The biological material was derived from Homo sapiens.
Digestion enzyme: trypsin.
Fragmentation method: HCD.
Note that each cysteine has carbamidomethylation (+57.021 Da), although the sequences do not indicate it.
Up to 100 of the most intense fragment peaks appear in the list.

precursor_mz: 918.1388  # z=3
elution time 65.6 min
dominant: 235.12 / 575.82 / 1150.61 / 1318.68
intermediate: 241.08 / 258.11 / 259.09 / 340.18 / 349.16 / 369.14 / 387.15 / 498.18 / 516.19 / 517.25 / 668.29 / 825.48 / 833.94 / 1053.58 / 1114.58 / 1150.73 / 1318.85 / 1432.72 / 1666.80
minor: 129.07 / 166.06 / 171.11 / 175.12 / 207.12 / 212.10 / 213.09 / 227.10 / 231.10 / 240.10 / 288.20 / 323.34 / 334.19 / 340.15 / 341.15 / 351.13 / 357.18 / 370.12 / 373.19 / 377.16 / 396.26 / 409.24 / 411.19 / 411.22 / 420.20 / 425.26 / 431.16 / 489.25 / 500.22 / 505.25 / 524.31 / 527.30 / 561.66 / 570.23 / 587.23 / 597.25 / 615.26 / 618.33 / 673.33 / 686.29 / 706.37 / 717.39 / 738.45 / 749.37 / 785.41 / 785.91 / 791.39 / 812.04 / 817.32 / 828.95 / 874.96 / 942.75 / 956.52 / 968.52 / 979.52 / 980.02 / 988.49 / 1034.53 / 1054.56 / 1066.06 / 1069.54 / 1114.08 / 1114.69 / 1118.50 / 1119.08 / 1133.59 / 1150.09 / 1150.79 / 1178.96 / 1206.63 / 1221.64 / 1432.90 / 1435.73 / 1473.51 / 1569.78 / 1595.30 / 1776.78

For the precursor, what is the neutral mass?
In daltons, 2751.395, from (m/z − 1.00728) × 3.

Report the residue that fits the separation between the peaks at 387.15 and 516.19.
The gap is 129.04, which matches glutamate (E), residue mass 129.04.

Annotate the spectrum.
| m/z | ion |
|---|---|
| 175.12 | y1 +R |
| 288.20 | y2 +I |
| 425.26 | y3 +H |
| 738.45 | y6 +TVI |
| 825.48 | y7 +S |
| 956.52 | y8 +M |
| 1053.58 | y9 +P |
| 527.30 | y9^2 |
| 575.82 | y10^2 +P |
| 785.41 | y14^2 |
| 833.94 | y15^2 +P |
| 968.52 | y18^2 +LGV |
| 259.09 | b2 +EE |
| 387.15 | b3 +Q |
| 516.19 | b4 +E |
| 615.26 | b5 +V |
| 686.29 | b6 +A |
| 874.96 | y16-NH3^2 |
| 241.08 | b2-H2O |
| 369.14 | b3-H2O |
| 370.12 | b3-NH3 |
| 498.18 | b4-H2O |
| 597.25 | b5-H2O |
| 668.29 | b6-H2O |
| 231.10 | a2 |
| 334.19 | internal-VPH |
| 349.16 | internal-PHN |
| 357.18 | internal-QEV |
| 373.19 | internal-AMLG |
| 420.20 | internal-HNPA |
| 517.25 | internal-PHNPA |
| 785.91 | y14^2 13C |

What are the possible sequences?
EEQEVAMLGVPHNPAPPMSTVIHIR
Confidence in the match: 0.99